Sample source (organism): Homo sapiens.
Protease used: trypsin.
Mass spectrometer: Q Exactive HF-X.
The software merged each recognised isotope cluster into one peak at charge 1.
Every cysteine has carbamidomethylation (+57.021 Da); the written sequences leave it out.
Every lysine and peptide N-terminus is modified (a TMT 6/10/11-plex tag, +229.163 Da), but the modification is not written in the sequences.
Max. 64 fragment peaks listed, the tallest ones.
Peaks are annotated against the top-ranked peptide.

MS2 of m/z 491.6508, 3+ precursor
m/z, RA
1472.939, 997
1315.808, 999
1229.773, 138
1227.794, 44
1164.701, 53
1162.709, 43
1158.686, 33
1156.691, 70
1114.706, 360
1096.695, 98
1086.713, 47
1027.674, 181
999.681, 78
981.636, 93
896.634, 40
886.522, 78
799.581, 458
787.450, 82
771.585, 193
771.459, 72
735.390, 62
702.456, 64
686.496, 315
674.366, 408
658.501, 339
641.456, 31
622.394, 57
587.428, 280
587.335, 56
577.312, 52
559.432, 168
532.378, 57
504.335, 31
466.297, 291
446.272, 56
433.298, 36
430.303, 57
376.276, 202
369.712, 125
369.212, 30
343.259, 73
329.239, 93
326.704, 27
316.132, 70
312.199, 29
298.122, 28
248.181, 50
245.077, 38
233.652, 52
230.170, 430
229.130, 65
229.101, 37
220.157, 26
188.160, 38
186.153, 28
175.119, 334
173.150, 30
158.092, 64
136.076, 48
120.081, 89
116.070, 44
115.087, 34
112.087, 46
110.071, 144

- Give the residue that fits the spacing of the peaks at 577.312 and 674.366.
  The observed gap, 97.054, agrees with the residue mass of proline (P), 97.053.

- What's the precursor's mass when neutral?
  Neutral mass = 3 × (m/z − 1.00728) = 1471.931 Da.

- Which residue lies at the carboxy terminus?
  R (arginine).

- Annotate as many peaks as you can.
  175.119 is y1 +R, 446.272 is y4 +SIA, 577.312 is y5 +M, 674.366 is y6 +P, 787.450 is y7 +L, 886.522 is y8 +V, 587.428 is b1 +K, 686.496 is b2 +V, 799.581 is b3 +L, 896.634 is b4 +P, 1027.674 is b5 +M, 1114.706 is b6 +S, 1227.794 is b7 +I, 158.092 is y1-NH3, 229.130 is y2-NH3, 1096.695 is b6-H2O, 559.432 is a1, 658.501 is a2, 771.585 is a3, 999.681 is a5, 1086.713 is a6, 1472.939 is precursor, 229.101 is PM internal, 298.122 is PMS-H2O internal, 316.132 is PMS internal, 112.087 is imm R-NH3, 230.170 is whole tag

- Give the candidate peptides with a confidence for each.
  KVLPMSIAR
Match confidence: 0.99

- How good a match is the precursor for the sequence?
  The theoretical m/z is 491.6511, which gives an error of -0.6 ppm.

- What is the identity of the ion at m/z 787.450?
  For m/z 787.450, the assignment is y7: the last 7 residues (LPMSIAR), charge 1+.

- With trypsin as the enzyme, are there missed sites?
  Total missed: 1 (after K1).

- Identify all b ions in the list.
  b1, b2, b3, b4, b5, b6 and b7.